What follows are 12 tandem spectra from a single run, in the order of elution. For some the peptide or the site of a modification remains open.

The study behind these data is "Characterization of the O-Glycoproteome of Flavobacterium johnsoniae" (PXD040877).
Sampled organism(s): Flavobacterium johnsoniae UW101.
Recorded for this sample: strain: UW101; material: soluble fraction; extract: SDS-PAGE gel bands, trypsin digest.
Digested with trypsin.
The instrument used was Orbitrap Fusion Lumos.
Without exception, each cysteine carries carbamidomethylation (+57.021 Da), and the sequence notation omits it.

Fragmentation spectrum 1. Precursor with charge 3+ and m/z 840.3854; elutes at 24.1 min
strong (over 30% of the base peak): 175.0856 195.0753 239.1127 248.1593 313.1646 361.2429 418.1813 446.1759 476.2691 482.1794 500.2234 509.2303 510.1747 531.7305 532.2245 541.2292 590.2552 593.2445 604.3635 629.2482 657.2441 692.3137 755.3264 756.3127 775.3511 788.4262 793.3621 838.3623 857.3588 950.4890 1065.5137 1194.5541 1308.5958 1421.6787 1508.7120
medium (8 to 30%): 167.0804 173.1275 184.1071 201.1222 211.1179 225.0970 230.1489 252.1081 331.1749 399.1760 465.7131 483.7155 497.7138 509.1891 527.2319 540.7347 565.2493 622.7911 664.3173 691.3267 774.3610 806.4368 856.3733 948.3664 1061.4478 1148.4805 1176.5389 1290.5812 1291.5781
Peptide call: QM[+15.9949]GGHFVTHSLNEDGSW[+15.9949]KDLTK [favoured, 80%]; else QMGGH[+15.9949]FVTHSLNEDGSW[+15.9949]KDLTK [outside chance, 5%]
Too few site-determining ions to place the modification firmly.
Protein's organism: Flavobacterium johnsoniae
Annotation (first sequence): 173.1275 int VT-CO, 201.1222 int VT, 211.1179 int TH-CO, 225.0970 int HS, 230.1489 y2-H2O, 239.1127 int TH, 248.1593 y2, 252.1081 int GGH, 331.1749 int W[+15.9949]K, 361.2429 y3, 399.1760 int GGHF, 476.2691 y4, 497.7138 b9-NH3(2+), 509.1891 b5-H2O, 510.1747 b5-NH3, 540.7347 b10-H2O(2+), 541.2292 b10-NH3(2+), 604.3635 y5, 657.2441 b6-NH3, 755.3264 b7-H2O, 756.3127 b7-NH3, 788.4262 y6-H2O, 806.4368 y6, 856.3733 b8-H2O, 857.3588 b16(2+), 950.4890 y8, 1065.5137 y9, 1176.5389 y10-H2O, 1194.5541 y10, 1290.5812 y11-H2O, 1291.5781 y11-NH3, 1308.5958 y11, 1421.6787 y12, 1508.7120 y13

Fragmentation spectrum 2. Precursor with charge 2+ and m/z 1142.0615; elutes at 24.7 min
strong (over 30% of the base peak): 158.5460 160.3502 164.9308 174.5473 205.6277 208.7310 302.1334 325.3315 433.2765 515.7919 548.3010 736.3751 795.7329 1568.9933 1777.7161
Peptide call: AETVEKQEDGTFIVTSN[+0.9840]KGTK [uncertain, 55%]
Annotation: 302.1334 b3, 433.2765 y4, 548.3010 y5, 736.3751 y7

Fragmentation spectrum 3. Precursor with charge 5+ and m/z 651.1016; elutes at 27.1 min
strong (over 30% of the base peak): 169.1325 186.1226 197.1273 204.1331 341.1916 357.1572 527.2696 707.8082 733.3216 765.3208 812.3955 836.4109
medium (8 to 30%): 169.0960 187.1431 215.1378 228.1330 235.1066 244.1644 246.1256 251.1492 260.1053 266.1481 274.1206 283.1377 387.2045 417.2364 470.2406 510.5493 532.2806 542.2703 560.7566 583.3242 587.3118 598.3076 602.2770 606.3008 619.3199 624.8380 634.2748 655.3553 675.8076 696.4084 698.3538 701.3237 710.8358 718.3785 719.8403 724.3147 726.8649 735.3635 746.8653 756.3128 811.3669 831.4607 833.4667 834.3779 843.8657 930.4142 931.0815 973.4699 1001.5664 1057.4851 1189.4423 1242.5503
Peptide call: GKPVCILLHTEM[+15.9949]GNGVDFMM[+31.9898]HTHAWHGK [uncertain, 50%]; else GKPVCILLHTEM[+15.9949]GNGVDFM[+31.9898]MHTHAWHGK [uncertain, 40%]
Too few site-determining ions to place the modification firmly.
Protein's organism: Flavobacterium johnsoniae
Annotation (first sequence): 169.0960 b2-NH3, 169.1325 int PV-CO, 186.1226 b2, 197.1273 int PV, 204.1331 y2, 246.1256 int CI-CO, 251.1492 int LH, 260.1053 int VC, 266.1481 b3-NH3, 274.1206 int CI, 341.1916 y3, 357.1572 int PVC, 387.2045 int CIL, 470.2406 int PVCI, 510.5493 y12(3+), 527.2696 y4, 542.2703 b5, 583.3242 int PVCIL, 598.3076 y5, 624.8380 b11(2+), 634.2748 y10(2+), 655.3553 b6, 696.4084 int PVCILL, 698.3538 b12(2+), 707.8082 y11(2+), 726.8649 b13(2+), 735.3635 y6, 756.3128 y12-H2O(2+), 765.3208 y12(2+), 812.3955 b15(2+), 836.4109 y7, 973.4699 y8

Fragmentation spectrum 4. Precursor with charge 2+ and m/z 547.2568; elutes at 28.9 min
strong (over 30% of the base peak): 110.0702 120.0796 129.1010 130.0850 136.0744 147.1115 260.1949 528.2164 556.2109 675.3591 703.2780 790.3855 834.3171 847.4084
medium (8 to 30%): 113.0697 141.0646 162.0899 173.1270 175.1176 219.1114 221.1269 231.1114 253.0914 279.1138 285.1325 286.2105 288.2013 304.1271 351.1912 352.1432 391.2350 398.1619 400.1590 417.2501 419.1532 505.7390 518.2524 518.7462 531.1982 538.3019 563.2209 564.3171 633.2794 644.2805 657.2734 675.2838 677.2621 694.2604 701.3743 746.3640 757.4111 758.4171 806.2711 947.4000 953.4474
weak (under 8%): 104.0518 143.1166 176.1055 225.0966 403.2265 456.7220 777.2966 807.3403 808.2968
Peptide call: [+26.0157]-GGYDHFMLK [probable, 90%]
Modifications: an acetaldehyde adduct on the N-terminus | Protein's organism: Flavobacterium johnsoniae | Order not shown by the fragments: none
Annotation: 104.0518 immonium M, 110.0702 immonium H, 113.0697 a2, 120.0796 immonium F, 129.1010 y1-H2O, 130.0850 y1-NH3, 136.0744 immonium Y, 141.0646 b2, 147.1115 y1, 225.0966 int DH-CO, 253.0914 int DH, 260.1949 y2, 279.1138 int FM, 285.1325 int HF, 304.1271 b3, 352.1432 b6(2+), 391.2350 y3, 400.1590 int DHF, 419.1532 b4, 505.7390 y8(2+), 528.2164 a5, 531.1982 int DHFM, 538.3019 y4, 556.2109 b5, 563.2209 int YDHF, 675.2838 a6, 675.3591 y5, 703.2780 b6, 790.3855 y6, 834.3171 b7, 947.4000 b8, 953.4474 y7

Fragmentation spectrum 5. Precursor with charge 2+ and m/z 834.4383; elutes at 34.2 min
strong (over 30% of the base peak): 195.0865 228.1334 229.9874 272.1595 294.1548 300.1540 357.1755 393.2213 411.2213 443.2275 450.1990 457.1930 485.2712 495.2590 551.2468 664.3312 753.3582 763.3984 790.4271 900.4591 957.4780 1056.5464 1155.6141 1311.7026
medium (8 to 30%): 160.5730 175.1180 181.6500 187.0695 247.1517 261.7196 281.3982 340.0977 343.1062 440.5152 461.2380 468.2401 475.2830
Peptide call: GGLEGVVVGHVLTCE[+14.0157]K [probable, 90%]
Modifications: methylation on E15 | Protein's organism: Flavobacterium johnsoniae | Order not shown by the fragments: G1-L3, G5-V6, C14-K16
Annotation: 187.0695 int EG, 195.0865 int GH, 228.1334 b3, 272.1595 y2-H2O, 294.1548 int VGH, 300.1540 int GLE, 357.1755 b4, 393.2213 int VVGH, 450.1990 y3, 495.2590 b6-H2O, 551.2468 y4, 664.3312 y5, 763.3984 y6, 900.4591 y7, 957.4780 y8, 1056.5464 y9, 1155.6141 y10, 1311.7026 y12

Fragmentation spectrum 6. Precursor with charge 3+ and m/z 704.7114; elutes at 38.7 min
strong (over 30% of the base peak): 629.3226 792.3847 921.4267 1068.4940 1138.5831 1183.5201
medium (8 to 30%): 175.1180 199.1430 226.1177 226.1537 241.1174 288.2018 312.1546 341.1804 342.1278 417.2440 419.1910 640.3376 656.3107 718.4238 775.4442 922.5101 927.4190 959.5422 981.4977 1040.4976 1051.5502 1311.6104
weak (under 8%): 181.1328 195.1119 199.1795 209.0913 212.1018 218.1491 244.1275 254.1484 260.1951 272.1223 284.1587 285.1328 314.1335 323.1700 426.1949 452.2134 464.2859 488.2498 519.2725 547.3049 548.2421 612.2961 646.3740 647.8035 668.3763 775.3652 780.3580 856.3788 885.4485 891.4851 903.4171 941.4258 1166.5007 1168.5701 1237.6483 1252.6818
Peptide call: unassigned

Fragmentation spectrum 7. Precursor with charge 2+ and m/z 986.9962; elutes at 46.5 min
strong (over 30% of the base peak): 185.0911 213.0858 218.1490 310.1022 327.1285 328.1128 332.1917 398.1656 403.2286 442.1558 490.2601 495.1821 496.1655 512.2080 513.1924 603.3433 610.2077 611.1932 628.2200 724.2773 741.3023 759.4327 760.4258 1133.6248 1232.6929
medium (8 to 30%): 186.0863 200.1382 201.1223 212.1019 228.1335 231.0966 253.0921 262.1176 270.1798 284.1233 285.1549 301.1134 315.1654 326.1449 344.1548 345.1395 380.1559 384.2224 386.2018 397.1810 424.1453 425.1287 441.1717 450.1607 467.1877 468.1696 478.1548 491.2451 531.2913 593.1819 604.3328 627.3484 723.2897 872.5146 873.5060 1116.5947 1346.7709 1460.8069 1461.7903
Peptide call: DPN[+0.9840]NADLVFNLGVLSANAK [probable, 90%]; else DPNN[+0.9840]ADLVFNLGVLSANAK [outside chance, 10%]
Too few site-determining ions to place the modification firmly.
Modifications: deamidation on N3 | Protein's organism: Flavobacterium johnsoniae | Order not shown by the fragments: D1-P2, F9-N10, G12-V13, A18-K19
Annotation (first sequence): 185.0911 a2, 186.0863 int NA, 200.1382 y2-H2O, 201.1223 y2-NH3, 213.0858 b2, 218.1490 y2, 228.1335 int NL, 262.1176 int FN, 270.1798 int LGV, 285.1549 int NLG, 301.1134 int N[+0.9840]NA, 310.1022 b3-H2O, 315.1654 y3-NH3, 327.1285 int PN[+0.9840]N, 328.1128 b3, 332.1917 y3, 344.1548 int SANA, 384.2224 int NLGV, 386.2018 y4-NH3, 398.1656 int PN[+0.9840]NA, 403.2286 y4, 424.1453 b4-H2O, 425.1287 b4-NH3, 442.1558 b4, 490.2601 y5, 495.1821 b5-H2O, 496.1655 b5-NH3, 513.1924 b5, 603.3433 y6, 610.2077 b6-H2O, 611.1932 b6-NH3, 628.2200 b6, 723.2897 b7-H2O, 724.2773 b7-NH3, 741.3023 b7, 759.4327 y8, 872.5146 y9, 1116.5947 y11-NH3, 1133.6248 y11, 1232.6929 y12, 1460.8069 y14

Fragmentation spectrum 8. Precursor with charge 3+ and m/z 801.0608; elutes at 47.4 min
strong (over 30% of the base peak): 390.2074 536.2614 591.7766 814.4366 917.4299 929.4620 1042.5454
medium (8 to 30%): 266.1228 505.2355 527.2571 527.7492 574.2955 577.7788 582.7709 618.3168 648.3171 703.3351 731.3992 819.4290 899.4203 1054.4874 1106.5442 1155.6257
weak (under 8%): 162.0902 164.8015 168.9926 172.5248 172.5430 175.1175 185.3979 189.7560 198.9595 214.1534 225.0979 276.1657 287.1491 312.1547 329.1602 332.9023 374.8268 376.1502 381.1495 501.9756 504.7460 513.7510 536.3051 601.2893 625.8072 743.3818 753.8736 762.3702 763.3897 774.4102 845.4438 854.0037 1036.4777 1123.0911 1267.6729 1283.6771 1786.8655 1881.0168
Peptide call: [+42.0106]-FRLDEVDHQILDM[+15.9949]LIDNTR [probable, 85%]
Modifications: acetylation on the N-terminus and oxidation on M13 | Protein's organism: Flavobacterium johnsoniae | Order not shown by the fragments: F1-D4, V6-D7, L11-D12
Annotation: 162.0902 a1, 175.1175 y1, 266.1228 int HQ, 276.1657 y2, 329.1602 b2-NH3, 376.1502 int LDM[+15.9949], 381.1495 int DHQ, 390.2074 y3, 505.2355 y4, 527.7492 b8(2+), 574.2955 b4, 582.7709 b9-H2O(2+), 591.7766 b9(2+), 601.2893 y5-NH3, 618.3168 y5, 648.3171 b10(2+), 703.3351 b5, 731.3992 y6, 762.3702 b12(2+), 814.4366 y7-CH4SO, 899.4203 b7-H2O, 917.4299 b7, 929.4620 y8-CH4SO, 1036.4777 b8-H2O, 1042.5454 y9-CH4SO, 1054.4874 b8, 1106.5442 y9, 1155.6257 y10-CH4SO

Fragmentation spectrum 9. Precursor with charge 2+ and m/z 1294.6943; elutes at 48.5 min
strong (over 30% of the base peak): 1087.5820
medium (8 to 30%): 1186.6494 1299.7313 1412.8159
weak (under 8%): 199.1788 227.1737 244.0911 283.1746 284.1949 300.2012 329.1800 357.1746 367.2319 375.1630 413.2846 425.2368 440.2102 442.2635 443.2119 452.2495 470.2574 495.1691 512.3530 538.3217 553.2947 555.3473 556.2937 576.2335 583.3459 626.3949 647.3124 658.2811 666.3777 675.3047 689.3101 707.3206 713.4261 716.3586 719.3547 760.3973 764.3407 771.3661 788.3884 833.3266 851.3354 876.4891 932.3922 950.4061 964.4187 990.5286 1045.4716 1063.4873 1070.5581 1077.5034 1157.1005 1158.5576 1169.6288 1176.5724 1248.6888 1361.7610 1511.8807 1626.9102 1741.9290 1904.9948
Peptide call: IIGEGLTYDDVLLVPNYSNVLPR[+28.0313] [probable, 90%]
Modifications: dimethylation on R23 | Protein's organism: Flavobacterium johnsoniae | Order not shown by the fragments: E4-G5, P22-R23
Annotation: 199.1788 a2, 227.1737 b2, 244.0911 int GEG, 283.1746 y2-NH3, 284.1949 b3, 300.2012 y2, 357.1746 int IGEG, 375.1630 int PNY, 413.2846 y3, 442.2635 a5, 443.2119 int DDVL, 452.2495 b5-H2O, 470.2574 b5, 495.1691 int TYDD, 512.3530 y4, 555.3473 a6, 576.2335 int PNYSN, 583.3459 b6, 626.3949 y5, 666.3777 b7-H2O, 675.3047 int PNYSNV, 713.4261 y6, 876.4891 y7, 990.5286 y8, 1070.5581 y9-NH3, 1077.5034 b10, 1087.5820 y9, 1158.5576 b11-H2O, 1169.6288 y10-NH3, 1176.5724 b11, 1186.6494 y10, 1299.7313 y11, 1412.8159 y12, 1511.8807 y13, 1626.9102 y14, 1741.9290 y15, 1904.9948 y16

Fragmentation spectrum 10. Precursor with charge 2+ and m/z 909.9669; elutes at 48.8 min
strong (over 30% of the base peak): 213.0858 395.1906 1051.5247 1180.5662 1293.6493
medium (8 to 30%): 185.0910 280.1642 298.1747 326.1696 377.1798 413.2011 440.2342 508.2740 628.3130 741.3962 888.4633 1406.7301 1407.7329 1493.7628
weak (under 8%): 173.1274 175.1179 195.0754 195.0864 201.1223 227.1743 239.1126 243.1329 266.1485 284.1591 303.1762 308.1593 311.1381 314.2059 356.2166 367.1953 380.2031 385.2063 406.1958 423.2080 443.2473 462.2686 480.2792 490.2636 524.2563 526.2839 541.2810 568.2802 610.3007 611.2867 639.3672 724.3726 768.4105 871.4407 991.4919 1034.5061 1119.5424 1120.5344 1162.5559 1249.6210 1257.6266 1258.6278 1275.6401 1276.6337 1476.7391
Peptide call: [+26.0157]-EGLSILEYFISTHGAR [probable, 90%]
Modifications: an acetaldehyde adduct on the N-terminus | Protein's organism: Flavobacterium johnsoniae | Order not shown by the fragments: E1-G2, G14-A15
Annotation: 173.1274 int LS-CO, 175.1179 y1, 185.0910 a2, 195.0754 b2-H2O, 195.0864 int HG, 201.1223 int LS, 213.0858 b2, 227.1743 int IL, 239.1126 int TH, 243.1329 int LE, 298.1747 a3, 303.1762 y3, 308.1593 b3-H2O, 311.1381 int YF, 314.2059 int LSI, 326.1696 b3, 356.2166 int ILE, 385.2063 a4, 395.1906 b4-H2O, 406.1958 int LEY, 413.2011 b4, 423.2080 y4-NH3, 440.2342 y4, 443.2473 int SILE, 508.2740 b5-H2O, 524.2563 y5-NH3, 526.2839 b5, 541.2810 y5, 610.3007 y6-H2O, 611.2867 y6-NH3, 628.3130 y6, 639.3672 b6, 724.3726 y7-NH3, 741.3962 y7, 768.4105 b7, 871.4407 y8-NH3, 888.4633 y8, 1034.5061 y9-NH3, 1051.5247 y9, 1162.5559 y10-H2O, 1180.5662 y10, 1275.6401 y11-H2O, 1276.6337 y11-NH3, 1293.6493 y11, 1406.7301 y12, 1407.7329 y12 isotope, 1476.7391 y13-NH3, 1493.7628 y13

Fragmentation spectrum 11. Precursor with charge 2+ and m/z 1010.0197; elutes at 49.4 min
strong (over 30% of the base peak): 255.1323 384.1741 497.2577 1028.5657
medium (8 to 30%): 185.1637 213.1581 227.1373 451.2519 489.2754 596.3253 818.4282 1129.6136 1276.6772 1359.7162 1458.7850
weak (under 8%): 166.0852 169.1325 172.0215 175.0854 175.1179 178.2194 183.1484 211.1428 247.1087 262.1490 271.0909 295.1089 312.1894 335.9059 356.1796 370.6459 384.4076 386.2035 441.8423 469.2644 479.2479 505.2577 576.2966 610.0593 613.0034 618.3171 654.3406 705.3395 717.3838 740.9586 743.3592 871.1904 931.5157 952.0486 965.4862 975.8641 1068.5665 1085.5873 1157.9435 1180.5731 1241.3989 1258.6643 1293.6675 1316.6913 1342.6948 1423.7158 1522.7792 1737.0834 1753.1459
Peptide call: [+26.0157]-IDEIVM[+15.9949]FTPLTVENISR [probable, 90%]
Modifications: an acetaldehyde adduct on the N-terminus and oxidation on M6 | Protein's organism: Flavobacterium johnsoniae | Order not shown by the fragments: I1-D2, N14-I15
Annotation: 175.1179 y1, 183.1484 int PL-CO, 185.1637 int IV-CO, 211.1428 int PL, 213.1581 int IV, 227.1373 a2, 247.1087 int VM[+15.9949], 255.1323 b2, 262.1490 y2, 295.1089 int M[+15.9949]F, 312.1894 int TPL, 356.1796 a3, 384.1741 b3, 469.2644 a4, 479.2479 b4-H2O, 489.2754 y4, 497.2577 b4, 596.3253 b5, 618.3171 y5, 654.3406 int PLTVEN, 717.3838 y6, 743.3592 b6, 818.4282 y7, 931.5157 y8, 1028.5657 y9, 1129.6136 y10, 1258.6643 y11-H2O, 1276.6772 y11, 1359.7162 y12-CH4SO, 1423.7158 y12, 1458.7850 y13-CH4SO, 1522.7792 y13

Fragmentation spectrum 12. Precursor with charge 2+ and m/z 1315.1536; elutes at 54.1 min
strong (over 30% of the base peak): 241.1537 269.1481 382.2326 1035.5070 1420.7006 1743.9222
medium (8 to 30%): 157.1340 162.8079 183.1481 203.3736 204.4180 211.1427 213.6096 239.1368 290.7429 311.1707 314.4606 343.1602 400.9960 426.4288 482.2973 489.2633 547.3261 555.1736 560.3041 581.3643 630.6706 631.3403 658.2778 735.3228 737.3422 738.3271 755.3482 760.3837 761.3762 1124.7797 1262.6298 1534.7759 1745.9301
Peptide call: [+26.0157]-ELIDNSGMPILSAVQFQEAADQVK [uncertain, 40%]
Annotation: 183.1481 int PI-CO, 211.1427 int PI, 241.1537 a2, 269.1481 b2, 343.1602 int IDN, 382.2326 b3, 482.2973 int PILSA, 489.2633 y4, 560.3041 y5, 581.3643 int PILSAV, 631.3403 y6, 737.3422 b7-H2O, 738.3271 b7-NH3, 755.3482 b7, 760.3837 y7, 1035.5070 y9, 1262.6298 y11, 1420.7006 y13, 1743.9222 y16